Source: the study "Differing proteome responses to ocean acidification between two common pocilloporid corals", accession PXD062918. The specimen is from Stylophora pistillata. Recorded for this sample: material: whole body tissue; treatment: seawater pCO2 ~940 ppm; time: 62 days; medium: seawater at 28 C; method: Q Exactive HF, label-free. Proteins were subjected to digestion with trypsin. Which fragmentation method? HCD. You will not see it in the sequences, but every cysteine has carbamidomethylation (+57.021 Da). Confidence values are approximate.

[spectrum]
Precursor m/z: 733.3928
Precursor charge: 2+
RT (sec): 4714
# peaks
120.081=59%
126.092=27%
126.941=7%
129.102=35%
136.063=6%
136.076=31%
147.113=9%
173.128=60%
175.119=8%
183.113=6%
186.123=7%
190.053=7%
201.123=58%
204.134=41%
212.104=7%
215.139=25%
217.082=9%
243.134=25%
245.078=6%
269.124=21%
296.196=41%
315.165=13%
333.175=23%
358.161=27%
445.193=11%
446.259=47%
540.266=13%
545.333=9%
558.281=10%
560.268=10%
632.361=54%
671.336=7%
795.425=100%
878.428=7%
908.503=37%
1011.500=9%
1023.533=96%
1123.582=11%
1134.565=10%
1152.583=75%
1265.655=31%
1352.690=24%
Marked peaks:
m/z 147.113: y1
m/z 204.134: y2
m/z 333.175: y3
m/z 446.259: y4
m/z 545.333: y5
m/z 632.361: y6
m/z 795.425: y7
m/z 908.503: y8
m/z 1023.533: y9
m/z 1152.583: y10
m/z 1265.655: y11
m/z 1352.690: y12
m/z 201.123: b2
m/z 558.281: b5
m/z 129.102: y1-H2O
m/z 186.123: y2-H2O
m/z 315.165: y3-H2O
m/z 1134.565: y10-H2O
m/z 183.113: b2-H2O
m/z 296.196: b3-H2O
m/z 540.266: b5-H2O
m/z 173.128: a2
m/z 215.139: int. LE-CO
m/z 217.082: int. ED-CO
m/z 243.134: int. LE
m/z 245.078: int. ED
m/z 358.161: int. LED
m/z 445.193: int. SLED
m/z 136.076: imm(Y)
Peptide matches:
1. LSLEDIYSVLEGK (confidence 99%)
PTMs: none
Molecular formula: C66H108N14O23
Theoretical neutral mass: 1464.7712 Da
Precursor error: -0.1 ppm
Share of listed intensity explained: 83%
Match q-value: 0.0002
From protein: Carnitine O-palmitoyltransferase 2, mitochondrial (CPT2, A0A2B4RJQ3)
Species: Stylophora pistillata
Neutral mass: 1464.771 Da
Order taken from the database: none